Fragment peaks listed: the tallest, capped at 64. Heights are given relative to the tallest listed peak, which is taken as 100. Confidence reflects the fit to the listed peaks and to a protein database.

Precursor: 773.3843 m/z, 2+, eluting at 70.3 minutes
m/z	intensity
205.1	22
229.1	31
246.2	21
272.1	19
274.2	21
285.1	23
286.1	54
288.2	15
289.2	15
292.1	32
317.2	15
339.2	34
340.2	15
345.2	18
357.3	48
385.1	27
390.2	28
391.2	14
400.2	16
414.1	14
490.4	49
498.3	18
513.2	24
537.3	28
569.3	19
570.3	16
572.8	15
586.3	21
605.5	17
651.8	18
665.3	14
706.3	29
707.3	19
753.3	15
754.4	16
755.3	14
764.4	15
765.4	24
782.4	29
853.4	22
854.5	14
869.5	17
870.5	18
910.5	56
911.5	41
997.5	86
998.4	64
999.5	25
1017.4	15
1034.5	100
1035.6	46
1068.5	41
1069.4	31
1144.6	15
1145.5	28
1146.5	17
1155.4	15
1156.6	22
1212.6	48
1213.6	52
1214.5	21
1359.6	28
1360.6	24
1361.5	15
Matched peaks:
y2 246.2
y4 490.4
y5 605.5
y6 706.3
y7 853.4
y8 910.5
y9 997.5
y10 1068.5
y11 1155.4
y12 1212.6
y13 1359.6
b4 391.2
y2-NH3 229.1
a8 665.3
precursor-H2O++ 764.4
y7 isotope 854.5
y8 isotope 911.5
y9 isotope 998.4
y10 isotope 1069.4
y13 isotope 1360.6
Top hit: SVFGSASGFTDMLVK [near certain, 99%]
Modified residues: none | Precursor error: -0.3 ppm | Bond coverage: 11 of 14 | Measured neutral mass: 1544.754 Da | Order taken from the database: S1-V2, M12-L13, V14-K15

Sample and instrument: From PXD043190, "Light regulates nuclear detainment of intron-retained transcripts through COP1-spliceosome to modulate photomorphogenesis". Taxon: Arabidopsis thaliana. Experimental condition: genotype: DCS6 overexpression (YFP tag); treatment: immunoprecipitation bait DCS6 (YFP tag). Digestion protease: trypsin. Run on Orbitrap Fusion, fragmented with HCD. Low-resolution MS/MS; allow 0.5 m/z on fragment masses.